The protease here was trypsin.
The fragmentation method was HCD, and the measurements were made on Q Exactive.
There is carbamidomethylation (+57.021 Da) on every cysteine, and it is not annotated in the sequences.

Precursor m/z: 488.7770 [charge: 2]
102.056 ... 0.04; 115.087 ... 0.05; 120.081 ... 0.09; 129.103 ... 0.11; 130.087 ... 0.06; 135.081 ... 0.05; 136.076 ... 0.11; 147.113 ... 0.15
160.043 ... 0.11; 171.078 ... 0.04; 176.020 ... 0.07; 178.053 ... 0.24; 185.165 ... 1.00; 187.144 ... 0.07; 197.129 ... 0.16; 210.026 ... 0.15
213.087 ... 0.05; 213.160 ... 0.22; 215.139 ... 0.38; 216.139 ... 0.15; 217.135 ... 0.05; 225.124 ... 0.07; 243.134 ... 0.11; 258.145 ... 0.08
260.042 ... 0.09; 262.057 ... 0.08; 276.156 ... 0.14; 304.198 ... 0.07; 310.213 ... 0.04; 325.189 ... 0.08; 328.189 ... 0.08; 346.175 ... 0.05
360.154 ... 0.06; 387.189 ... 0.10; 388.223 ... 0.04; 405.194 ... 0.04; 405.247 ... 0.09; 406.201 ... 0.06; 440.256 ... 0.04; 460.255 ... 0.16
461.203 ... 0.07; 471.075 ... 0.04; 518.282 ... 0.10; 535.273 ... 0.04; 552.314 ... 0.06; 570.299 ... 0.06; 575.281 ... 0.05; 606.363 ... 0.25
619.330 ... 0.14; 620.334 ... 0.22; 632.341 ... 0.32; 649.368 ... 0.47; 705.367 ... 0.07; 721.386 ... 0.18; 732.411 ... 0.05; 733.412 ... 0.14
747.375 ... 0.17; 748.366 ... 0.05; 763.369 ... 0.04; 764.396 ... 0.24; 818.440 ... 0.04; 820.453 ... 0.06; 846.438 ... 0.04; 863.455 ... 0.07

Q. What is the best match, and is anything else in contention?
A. IVDPFTR(+0.98)K (confidence 90%)

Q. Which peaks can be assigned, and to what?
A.
ion	m/z
a2	185.165
y5	649.368
y5-NH3	632.341
y6	764.396
b2	213.160
y6-NH3	747.375
y1	147.113
y1-H2O	129.103
y3	405.247
imm F	120.081
y5^2	325.189
b3	328.189
internal DPFT	461.203
y7	863.455
y2	304.198
y4	552.314
y1-NH3	130.087
internal DPF	360.154
internal PFT	346.175
internal DP	213.087
y7-NH3	846.438
y3-NH3	388.223

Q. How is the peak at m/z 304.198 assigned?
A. mz=304.198; ion=y2; description=the last 2 residues (RK), charge 1+